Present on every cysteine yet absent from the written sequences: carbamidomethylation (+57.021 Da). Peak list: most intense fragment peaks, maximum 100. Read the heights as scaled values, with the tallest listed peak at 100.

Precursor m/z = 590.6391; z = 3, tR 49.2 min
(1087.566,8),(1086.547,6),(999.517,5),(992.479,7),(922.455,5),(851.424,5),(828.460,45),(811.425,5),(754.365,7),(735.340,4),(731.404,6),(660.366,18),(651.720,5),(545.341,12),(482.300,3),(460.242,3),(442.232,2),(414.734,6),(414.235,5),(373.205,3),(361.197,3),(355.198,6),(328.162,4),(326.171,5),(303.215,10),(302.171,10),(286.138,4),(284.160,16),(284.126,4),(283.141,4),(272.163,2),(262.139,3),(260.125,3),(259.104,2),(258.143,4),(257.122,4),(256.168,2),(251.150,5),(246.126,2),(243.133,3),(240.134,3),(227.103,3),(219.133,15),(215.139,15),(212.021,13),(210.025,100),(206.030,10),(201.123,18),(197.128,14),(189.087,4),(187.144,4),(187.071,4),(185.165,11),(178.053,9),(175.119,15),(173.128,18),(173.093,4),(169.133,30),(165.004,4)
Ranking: {"TSPVEGLSGNPADLEKR": "98%"}
Elemental formula: C74H124N22O28
Mass error: -0.0 ppm
Matched intensity: 31%
Bond coverage: 10 of 16
Measured neutral mass: 1768.895 Da
Fragment annotation:
y1 175.119
y2 303.215
y4 545.341
y5 660.366
y6 731.404
y7 828.460
y7++ 414.734
y9 999.517
y10 1086.547
b2 189.087
b3 286.138
y7-NH3 811.425
a3 258.143
internal SGN 259.104
internal NPA 283.141
internal PAD 284.126
internal SPV 284.160
internal PVE 326.171

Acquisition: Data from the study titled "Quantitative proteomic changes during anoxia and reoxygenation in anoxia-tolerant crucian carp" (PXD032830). Recorded for this sample: organism: Carassius carassius. Digestion: trypsin. The spectra were recorded on Q Exactive.